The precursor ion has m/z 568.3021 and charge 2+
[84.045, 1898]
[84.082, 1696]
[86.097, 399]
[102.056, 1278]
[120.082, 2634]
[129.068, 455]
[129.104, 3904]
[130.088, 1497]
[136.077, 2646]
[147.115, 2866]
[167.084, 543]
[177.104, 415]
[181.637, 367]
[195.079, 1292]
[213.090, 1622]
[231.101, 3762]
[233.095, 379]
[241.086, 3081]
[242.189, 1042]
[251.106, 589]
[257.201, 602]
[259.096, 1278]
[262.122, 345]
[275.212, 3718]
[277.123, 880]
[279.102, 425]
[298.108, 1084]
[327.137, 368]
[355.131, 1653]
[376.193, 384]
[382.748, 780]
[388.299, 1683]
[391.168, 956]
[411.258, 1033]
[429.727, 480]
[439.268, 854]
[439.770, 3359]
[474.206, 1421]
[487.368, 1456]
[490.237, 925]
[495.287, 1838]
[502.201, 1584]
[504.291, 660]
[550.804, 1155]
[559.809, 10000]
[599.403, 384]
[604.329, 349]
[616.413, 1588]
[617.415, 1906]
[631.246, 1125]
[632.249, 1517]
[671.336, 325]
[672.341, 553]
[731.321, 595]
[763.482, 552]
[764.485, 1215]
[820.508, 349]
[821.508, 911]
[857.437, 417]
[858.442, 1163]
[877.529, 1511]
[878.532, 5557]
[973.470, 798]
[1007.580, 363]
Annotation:
147.115  y1 +K
275.212  y2 +K
388.299  y3 +I
487.368  y4 +V
616.413  y5 +E
763.482  y6 +F
820.508  y7 +G
877.529  y8 +G
439.268  y8^2
259.096  b2 +EE
129.104  y1-18
130.088  y1-17
257.201  y2-18
241.086  b2-18
298.108  b3-18
355.131  b4-18
502.201  b5-18
631.246  b6-18
102.056  a1
231.101  a2
262.122  int. GGF
376.193  int. FEV
391.168  int. EGGF
84.045  immonium E-18
84.082  immonium K-17
86.097  immonium L/I
120.082  immonium F
Call: EEGGFEVIKK 99%
Modifications: none; Formula: C51H82N12O17; Calculated monoisotopic mass: 1134.5921 Da; Backbone bonds with an ion: 8 of 9; Measured neutral mass: 1134.590 Da; Residues the ladder does not order: none

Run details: Source organism: Arabidopsis thaliana. Experimental condition: genotype: DCS2 overexpression (YFP tag); treatment: immunoprecipitation bait DCS2 (YFP tag). Digestion was done with trypsin. Mass spectrometer: Orbitrap Fusion. Fragmentation method: HCD.